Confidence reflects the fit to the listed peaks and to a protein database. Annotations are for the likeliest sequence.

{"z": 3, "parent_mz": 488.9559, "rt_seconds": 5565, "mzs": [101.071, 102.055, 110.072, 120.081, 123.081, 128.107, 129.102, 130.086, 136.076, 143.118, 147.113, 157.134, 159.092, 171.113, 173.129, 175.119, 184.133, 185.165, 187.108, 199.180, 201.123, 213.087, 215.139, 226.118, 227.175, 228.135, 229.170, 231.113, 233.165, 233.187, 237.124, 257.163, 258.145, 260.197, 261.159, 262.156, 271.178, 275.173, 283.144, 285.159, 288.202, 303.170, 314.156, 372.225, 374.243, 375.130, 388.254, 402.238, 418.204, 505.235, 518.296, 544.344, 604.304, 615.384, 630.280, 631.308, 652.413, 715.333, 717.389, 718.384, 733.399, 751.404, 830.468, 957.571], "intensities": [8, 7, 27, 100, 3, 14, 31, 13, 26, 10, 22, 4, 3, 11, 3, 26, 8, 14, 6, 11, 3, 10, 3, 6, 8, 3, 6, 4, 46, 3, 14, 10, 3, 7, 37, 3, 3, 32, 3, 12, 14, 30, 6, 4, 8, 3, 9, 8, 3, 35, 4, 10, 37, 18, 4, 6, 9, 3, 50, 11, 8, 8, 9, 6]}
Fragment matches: 147.113 y1, 275.173 y3, 388.254 y4, 544.344 y6, 615.384 y7, 957.571 y11, 171.113 b2, 751.404 b8, 129.102 y1-18, 130.086 y1-17, 201.123 y2-17, 258.145 y3-17, 733.399 b8-18, 143.118 a2, 228.135 int VAG, 110.072 immonium H
Top candidate: IGISHGSVVAGVIGAK [confident]
Modified residues: none
Calculated mass: 1463.8460 Da
Precursor mass error: -0.1 ppm
Bond coverage: 8 of 15

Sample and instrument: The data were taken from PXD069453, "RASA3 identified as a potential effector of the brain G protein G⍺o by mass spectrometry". This one is from Mus musculus. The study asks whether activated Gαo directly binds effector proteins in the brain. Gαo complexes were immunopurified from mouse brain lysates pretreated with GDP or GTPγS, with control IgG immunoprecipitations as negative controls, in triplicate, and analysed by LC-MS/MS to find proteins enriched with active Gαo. Sample conditions: material: whole brain lysate immunoprecipitate; treatment: anti-Gαo IP, GDP; dose: 100 µM nucleotide; extract: gel plug in-gel tryptic digest. The peptides result from digestion with trypsin. Source instrument: Q Exactive Plus.